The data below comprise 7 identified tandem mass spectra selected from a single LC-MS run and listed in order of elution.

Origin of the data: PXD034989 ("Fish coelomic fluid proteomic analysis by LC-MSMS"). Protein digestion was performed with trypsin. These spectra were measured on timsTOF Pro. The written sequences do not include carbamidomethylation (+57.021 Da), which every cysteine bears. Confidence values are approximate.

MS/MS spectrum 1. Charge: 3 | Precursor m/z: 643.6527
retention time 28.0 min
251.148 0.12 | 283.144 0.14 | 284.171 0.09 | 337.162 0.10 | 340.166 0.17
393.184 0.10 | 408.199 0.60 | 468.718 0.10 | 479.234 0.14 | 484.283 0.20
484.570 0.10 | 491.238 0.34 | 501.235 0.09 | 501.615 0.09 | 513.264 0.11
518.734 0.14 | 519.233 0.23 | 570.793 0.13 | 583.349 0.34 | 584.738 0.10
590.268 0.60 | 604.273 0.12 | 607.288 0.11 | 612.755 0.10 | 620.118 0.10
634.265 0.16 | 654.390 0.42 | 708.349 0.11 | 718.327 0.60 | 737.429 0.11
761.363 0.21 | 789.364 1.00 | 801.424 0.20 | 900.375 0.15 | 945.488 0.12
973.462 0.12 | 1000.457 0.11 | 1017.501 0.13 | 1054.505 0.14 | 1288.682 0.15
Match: FYAHAQAPNQM[Oxidation]AVSLHK - almost certain, 99%
Chemical formula: C86H129N25O24S
Precursor error: -0.0 ppm
Bonds covered: 10 of 16
Precursor neutral mass: 1927.936 Da
Order not shown by the fragments: F1-H4, P8-N9, S14-L15, H16-K17
Matched peaks:
ion	m/z
internal LH	251.148
a2	283.144
y2	284.171
internal HAQ	337.162
internal AHAQ	408.199
y4	484.283
a4	491.238
y9-H2O^2	513.264
b4	519.233
y10^2	570.793
y5	583.349
b5	590.268
y6	654.390
b6	718.327
y7-CH4SO	737.429
b7	789.364
y7	801.424
b9	1000.457

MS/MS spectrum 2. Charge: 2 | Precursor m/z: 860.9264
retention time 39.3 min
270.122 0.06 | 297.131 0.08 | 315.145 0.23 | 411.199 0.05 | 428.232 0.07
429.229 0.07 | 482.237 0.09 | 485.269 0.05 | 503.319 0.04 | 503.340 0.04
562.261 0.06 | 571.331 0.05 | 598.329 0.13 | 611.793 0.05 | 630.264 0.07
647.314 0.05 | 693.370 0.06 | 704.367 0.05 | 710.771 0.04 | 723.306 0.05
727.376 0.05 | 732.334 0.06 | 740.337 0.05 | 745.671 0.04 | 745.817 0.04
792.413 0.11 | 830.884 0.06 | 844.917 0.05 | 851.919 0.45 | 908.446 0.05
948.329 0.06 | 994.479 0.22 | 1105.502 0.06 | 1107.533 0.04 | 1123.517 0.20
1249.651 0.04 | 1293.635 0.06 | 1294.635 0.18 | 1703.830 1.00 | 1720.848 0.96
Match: QWIAVESDSSDVTKR - almost certain, 99%
Chemical formula: C73H117N21O27
Precursor error: -2.6 ppm
Bonds covered: 7 of 14
Precursor neutral mass: 1719.838 Da
Order not shown by the fragments: Q1-W2, S7-D8, S9-D11, V12-R15
Matched peaks:
ion	m/z
b2-H2O	297.131
b2	315.145
b3-NH3	411.199
b3	428.232
b4-NH3	482.237
y4	503.340
y10^2	562.261
b5	598.329
y11^2	611.793
y12^2	647.314
b6	727.376
y7	792.413
p-H2O^2	851.919
y9	994.479
y10-H2O	1105.502
y10	1123.517
y12	1293.635
p	1720.848

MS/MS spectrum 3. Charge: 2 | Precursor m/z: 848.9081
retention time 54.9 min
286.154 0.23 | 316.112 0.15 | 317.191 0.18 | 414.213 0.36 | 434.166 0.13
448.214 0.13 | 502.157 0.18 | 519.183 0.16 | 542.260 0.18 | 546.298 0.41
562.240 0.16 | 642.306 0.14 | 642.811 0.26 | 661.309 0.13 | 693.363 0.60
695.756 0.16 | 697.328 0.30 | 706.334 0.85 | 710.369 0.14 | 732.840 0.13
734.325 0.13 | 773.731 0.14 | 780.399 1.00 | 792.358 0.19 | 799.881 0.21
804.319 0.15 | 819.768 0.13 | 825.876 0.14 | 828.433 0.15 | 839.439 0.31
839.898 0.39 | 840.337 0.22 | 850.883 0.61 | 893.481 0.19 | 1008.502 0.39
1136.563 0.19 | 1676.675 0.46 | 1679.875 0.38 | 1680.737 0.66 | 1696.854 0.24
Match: VWQM[Oxidation]QDLSFQTAAR - almost certain, 99%
Chemical formula: C74H113N21O23S
Precursor error: -1.3 ppm
Bonds covered: 9 of 13
Precursor neutral mass: 1695.802 Da
Order not shown by the fragments: V1-W2, Q10-T11, A12-R14
Matched peaks:
ion	m/z
b2	286.154
y3	317.191
b3	414.213
internal FQTA	448.214
internal QM[Oxidation]QD	519.183
y5	546.298
y11^2	642.306
y6	693.363
y12-H2O^2	697.328
y12^2	706.334
y7	780.399
b6	804.319
p-H2O^2	839.898
y8	893.481
y9	1008.502
y10	1136.563

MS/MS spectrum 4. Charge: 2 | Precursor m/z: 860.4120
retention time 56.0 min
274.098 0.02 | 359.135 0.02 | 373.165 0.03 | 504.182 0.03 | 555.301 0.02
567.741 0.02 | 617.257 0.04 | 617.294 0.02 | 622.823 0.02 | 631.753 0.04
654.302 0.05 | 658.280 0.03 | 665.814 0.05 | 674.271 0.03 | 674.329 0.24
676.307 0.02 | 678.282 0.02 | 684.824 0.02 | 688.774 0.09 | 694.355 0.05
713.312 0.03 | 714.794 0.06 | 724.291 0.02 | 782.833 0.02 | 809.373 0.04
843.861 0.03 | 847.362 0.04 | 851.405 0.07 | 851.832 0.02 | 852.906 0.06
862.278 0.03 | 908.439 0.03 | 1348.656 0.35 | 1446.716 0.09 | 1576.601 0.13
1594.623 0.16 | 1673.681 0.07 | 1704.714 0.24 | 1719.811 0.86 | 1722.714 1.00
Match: SGEVPDNIVDKFEDR - highly likely, 90%
Chemical formula: C73H114N20O28
Precursor error: -1.0 ppm
Bonds covered: 5 of 14
Precursor neutral mass: 1718.809 Da
Order not shown by the fragments: S1-E3, P5-I8, K11-R15
Matched peaks:
ion	m/z
b3	274.098
b4	373.165
y10-NH3^2	617.294
y11-NH3^2	665.814
y11^2	674.329
y5	694.355
y6	809.373
p-H2O^2	851.405
y7	908.439
y12	1446.716
p	1719.811

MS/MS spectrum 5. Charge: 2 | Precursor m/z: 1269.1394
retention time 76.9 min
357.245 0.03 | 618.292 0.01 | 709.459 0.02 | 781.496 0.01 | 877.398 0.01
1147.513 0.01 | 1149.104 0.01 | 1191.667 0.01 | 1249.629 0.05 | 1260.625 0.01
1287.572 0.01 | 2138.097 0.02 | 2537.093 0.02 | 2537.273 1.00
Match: NEGVAFGMAQAAAQAPDQAPAAIPLK - highly likely, 90%
Chemical formula: C111H177N31O35S
Precursor error: -4.0 ppm
Bonds covered: 6 of 25
Precursor neutral mass: 2536.264 Da
Order not shown by the fragments: N1-V4, A5-F6, G7-A12, A13-Q14, A15-A19, P20-I23, P24-K26
Matched peaks:
ion	m/z
y3	357.245
b6	618.292
y7	709.459
b12	1147.513
y12	1191.667
p-NH3^2	1260.625
y22	2138.097
p	2537.273

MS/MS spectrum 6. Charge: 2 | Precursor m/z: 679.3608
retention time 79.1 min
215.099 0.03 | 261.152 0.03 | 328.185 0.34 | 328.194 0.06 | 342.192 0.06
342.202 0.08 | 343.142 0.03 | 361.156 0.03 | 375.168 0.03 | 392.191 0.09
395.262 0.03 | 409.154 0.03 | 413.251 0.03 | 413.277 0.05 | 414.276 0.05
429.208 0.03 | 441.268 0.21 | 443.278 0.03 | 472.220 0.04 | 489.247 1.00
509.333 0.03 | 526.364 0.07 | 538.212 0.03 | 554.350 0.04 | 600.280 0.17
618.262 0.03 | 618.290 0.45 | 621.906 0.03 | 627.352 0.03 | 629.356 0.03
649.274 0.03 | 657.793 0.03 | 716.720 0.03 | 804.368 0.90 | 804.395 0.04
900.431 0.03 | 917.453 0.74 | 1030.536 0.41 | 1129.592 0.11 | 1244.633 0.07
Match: IDVLLWEPMNK - almost certain, 99%
Chemical formula: C63H100N14O17S
Precursor error: -3.0 ppm
Bonds covered: 9 of 10
Precursor neutral mass: 1356.707 Da
Order not shown by the fragments: N10-K11
Matched peaks:
ion	m/z
internal DV	215.099
y2	261.152
b3	328.185
internal PMN	343.142
y3-NH3	375.168
y3	392.191
internal LLW	413.251
a4	413.277
internal LWE	429.208
b4	441.268
y4-NH3	472.220
y4	489.247
b5	554.350
y5-H2O	600.280
y5	618.290
y6	804.368
y7-NH3	900.431
y7	917.453
y8	1030.536
y9	1129.592
y10	1244.633

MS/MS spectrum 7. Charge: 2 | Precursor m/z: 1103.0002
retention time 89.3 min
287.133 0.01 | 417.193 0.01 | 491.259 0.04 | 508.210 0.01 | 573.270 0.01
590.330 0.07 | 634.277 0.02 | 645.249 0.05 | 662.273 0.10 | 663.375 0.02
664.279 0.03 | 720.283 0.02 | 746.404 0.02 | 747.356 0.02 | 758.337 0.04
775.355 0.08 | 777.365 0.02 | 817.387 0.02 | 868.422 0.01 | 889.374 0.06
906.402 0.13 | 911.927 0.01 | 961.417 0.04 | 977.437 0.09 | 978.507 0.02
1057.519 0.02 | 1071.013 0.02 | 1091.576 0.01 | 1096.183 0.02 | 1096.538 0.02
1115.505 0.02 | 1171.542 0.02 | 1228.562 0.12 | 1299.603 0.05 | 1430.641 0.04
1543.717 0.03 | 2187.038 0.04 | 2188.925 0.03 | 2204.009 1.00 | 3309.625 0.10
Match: DFADNVLMAGDYM[Oxidation]GVVTGWK - highly likely, 90%
Chemical formula: C98H145N23O31S2
Precursor error: -2.7 ppm
Bonds covered: 7 of 19
Precursor neutral mass: 2203.986 Da
Order not shown by the fragments: D1-V6, D11-V15, T17-K20
Matched peaks:
ion	m/z
y4	491.259
y5	590.330
a6	634.277
b6-NH3	645.249
b6	662.273
b7-NH3	758.337
b7	775.355
b8-NH3	889.374
b8	906.402
b9	977.437
y10	1171.542
y11	1228.562
y12	1299.603
y13	1430.641
y14	1543.717